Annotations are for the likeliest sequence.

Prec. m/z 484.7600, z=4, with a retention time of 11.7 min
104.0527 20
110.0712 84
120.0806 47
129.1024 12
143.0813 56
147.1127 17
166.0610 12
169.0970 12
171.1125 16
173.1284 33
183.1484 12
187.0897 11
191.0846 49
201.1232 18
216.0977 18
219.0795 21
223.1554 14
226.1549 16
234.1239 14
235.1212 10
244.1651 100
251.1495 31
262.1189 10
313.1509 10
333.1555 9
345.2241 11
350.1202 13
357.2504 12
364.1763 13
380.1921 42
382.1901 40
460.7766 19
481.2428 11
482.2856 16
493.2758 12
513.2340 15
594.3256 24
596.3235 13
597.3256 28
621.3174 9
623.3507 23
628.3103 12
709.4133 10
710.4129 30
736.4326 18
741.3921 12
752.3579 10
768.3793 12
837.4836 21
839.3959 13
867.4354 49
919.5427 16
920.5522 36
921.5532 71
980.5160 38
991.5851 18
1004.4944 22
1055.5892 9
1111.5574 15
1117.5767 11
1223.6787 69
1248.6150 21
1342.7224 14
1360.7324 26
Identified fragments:
104.05,imm(M)
110.07,imm(H)
120.08,imm(F)
129.10,y1-H2O
147.11,y1
173.13,a2
201.12,b2
226.15,y2-H2O
244.17,y2
350.12,internal-SMM
357.25,y3
380.19,internal-LEH
382.19,internal-MIH
481.24,internal-TLEH
493.28,internal-LEHI
513.23,internal-MMIH
623.35,y5
736.43,y6
837.48,y7
1055.59,y9
1223.68,y11
1342.72,y12-H2O
1360.73,y12
ID: LSMMIHPAAFTLEHIPK
Confidence: very strong
Modified residues: none
Elemental formula: C89H142N22O22S2
Precursor error: -0.1 ppm
Explained intensity: 45%
Measured neutral mass: 1935.011 Da

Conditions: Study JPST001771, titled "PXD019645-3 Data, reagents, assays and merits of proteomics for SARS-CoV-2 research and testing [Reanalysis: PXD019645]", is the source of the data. Proteins were digested with trypsin. Instrument of acquisition: Orbitrap Fusion Lumos.